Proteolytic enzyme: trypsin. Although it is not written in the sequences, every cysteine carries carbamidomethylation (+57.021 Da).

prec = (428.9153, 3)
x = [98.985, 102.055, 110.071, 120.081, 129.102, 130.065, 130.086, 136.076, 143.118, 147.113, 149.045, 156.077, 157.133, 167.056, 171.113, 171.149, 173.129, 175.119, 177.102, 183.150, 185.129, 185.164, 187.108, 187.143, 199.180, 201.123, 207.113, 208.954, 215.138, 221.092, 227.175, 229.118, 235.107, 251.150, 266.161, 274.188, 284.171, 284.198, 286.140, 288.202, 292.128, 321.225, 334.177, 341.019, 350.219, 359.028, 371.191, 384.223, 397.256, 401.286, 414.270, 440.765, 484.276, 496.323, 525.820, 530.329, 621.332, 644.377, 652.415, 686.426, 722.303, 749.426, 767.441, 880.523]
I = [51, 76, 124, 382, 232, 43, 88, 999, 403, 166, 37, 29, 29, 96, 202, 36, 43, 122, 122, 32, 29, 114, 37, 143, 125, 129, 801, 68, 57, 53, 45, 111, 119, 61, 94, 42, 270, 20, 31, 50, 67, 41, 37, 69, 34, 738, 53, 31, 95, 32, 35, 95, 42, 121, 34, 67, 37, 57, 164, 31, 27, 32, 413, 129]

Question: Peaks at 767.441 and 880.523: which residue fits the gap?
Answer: That is a gap of 113.082, so it matches leucine or isoleucine (L/I) (residue mass 113.084).

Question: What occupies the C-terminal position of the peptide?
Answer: Lysine (K)

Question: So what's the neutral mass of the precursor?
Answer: Result 1283.724 Da; calc: (m/z − 1.00728) × 3.

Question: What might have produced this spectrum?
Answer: AYGLIDGVVIHK 0.99

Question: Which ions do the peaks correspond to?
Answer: y_1 +K (147.113), y_2 +H (284.171), y_3 +I (397.256), y_4 +V (496.323), y_6 +GV (652.415), y_7 +D (767.441), y_7++ (384.223), y_8 +I (880.523), y_8++ (440.765), y_10++ +GL (525.820), b_2 +AY (235.107), b_3 +G (292.128), y_1-H2O (129.102), y_1-NH3 (130.086), y_2-H2O (266.161), y_7-H2O (749.426), a_2 (207.113), internal GL-CO (143.118), internal GL (171.113), internal LI-CO (199.180), internal ID-CO (201.123), internal YG (221.092), internal LI (227.175), internal ID (229.118), internal IH (251.150), internal GLI (284.198), internal IDG (286.140), internal YGL (334.177), internal VIH (350.219), internal DGVV (371.191), Imm-H (110.071), Imm-Y (136.076)

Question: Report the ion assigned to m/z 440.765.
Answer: The peak at m/z 440.765 comes from y_8++, that is, the last 8 residues (IDGVVIHK), charge 2+.

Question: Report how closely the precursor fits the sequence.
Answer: Calculated m/z: 428.9152; error: +0.2 ppm.